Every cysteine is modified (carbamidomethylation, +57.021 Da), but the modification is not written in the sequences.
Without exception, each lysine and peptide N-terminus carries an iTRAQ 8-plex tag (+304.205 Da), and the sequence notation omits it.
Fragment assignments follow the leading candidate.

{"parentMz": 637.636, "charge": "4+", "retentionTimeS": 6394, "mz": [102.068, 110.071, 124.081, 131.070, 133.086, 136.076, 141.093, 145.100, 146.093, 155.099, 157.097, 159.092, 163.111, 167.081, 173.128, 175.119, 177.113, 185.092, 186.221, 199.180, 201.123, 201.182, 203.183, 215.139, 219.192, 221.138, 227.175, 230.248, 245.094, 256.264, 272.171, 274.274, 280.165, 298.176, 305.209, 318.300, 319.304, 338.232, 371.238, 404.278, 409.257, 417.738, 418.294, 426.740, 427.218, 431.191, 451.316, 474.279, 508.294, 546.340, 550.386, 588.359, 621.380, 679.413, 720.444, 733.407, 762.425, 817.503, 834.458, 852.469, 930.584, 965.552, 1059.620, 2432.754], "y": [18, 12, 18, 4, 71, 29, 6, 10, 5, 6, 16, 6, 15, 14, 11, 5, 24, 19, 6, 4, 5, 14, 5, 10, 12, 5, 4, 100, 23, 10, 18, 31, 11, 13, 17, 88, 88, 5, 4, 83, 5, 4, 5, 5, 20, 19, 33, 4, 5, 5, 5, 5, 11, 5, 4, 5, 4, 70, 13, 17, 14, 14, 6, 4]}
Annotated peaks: 175.12 = y1; 272.17 = y2; 371.24 = y3; 508.29 = y4; 621.38 = y5; 720.44 = y6; 817.50 = y7; 409.26 = y7 2+; 930.58 = y8; 1059.62 = y9; 404.28 = b1; 588.36 = b3; 852.47 = b5; 965.55 = b6; 733.41 = b4-H2O; 834.46 = b5-H2O; 280.17 = internal LPS-H2O; 298.18 = internal LPS; 427.22 = internal PSLE; 546.34 = internal PVLHV; 110.07 = immonium H; 136.08 = immonium Y; 305.21 = whole tag
Best candidate: VPSYTLILPSLELPVLHVPR
Probability: 99%
Also possible: none
PTMs: only the fixed ones; Monoisotopic mass: 2546.5143 Da; Matched intensity: 34%; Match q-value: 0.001; Source protein: Apolipoprotein B-100 (APOB, P04114); Organism: Homo sapiens

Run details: This sample is of Homo sapiens origin. Sample conditions: material: uterosacral ligament connective tissue. The digest was prepared with trypsin. The mass spectrometer was Q Exactive.